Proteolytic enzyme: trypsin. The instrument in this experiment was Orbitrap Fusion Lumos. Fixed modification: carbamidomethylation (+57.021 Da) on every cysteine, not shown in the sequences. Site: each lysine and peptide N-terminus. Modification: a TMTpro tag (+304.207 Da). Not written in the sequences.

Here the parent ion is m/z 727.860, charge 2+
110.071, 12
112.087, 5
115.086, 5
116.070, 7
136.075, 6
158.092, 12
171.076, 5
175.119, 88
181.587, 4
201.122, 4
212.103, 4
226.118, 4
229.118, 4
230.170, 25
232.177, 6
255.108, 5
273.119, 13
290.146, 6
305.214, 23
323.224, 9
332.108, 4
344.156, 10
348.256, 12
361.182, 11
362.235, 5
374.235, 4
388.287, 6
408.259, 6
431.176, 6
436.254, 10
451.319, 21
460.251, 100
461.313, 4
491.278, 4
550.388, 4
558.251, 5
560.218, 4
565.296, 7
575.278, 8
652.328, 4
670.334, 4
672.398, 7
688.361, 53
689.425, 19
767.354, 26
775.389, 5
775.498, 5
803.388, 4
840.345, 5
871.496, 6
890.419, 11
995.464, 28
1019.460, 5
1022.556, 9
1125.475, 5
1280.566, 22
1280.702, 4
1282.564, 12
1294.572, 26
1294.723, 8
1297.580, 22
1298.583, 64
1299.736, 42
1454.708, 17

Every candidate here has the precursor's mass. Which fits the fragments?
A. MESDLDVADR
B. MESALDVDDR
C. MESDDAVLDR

The answer is A, MESDLDVADR. Looking at matched b and y ions, we get 14 for A, 8 for B and 10 for C.

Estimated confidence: 99%
Peak labels: 112.09 imm. R-NH3 | 158.09 y1-NH3 | 175.12 y1 | 201.12 internal-DL-CO | 229.12 internal-DL | 273.12 y2-NH3 | 290.15 y2 | 305.21 intact tag | 332.11 internal-ESD | 344.16 y3-NH3 | 361.18 y3 | 408.26 a1 | 431.18 internal-SDLD | 436.25 b1 | 460.25 y4 | 558.25 y5-NH3 | 565.30 b2 | 575.28 y5 | 652.33 b3 | 688.36 y6 | 767.35 b4 | 803.39 y7 | 890.42 y8 | 995.46 b6 | 1019.46 y9 | 1454.71 prec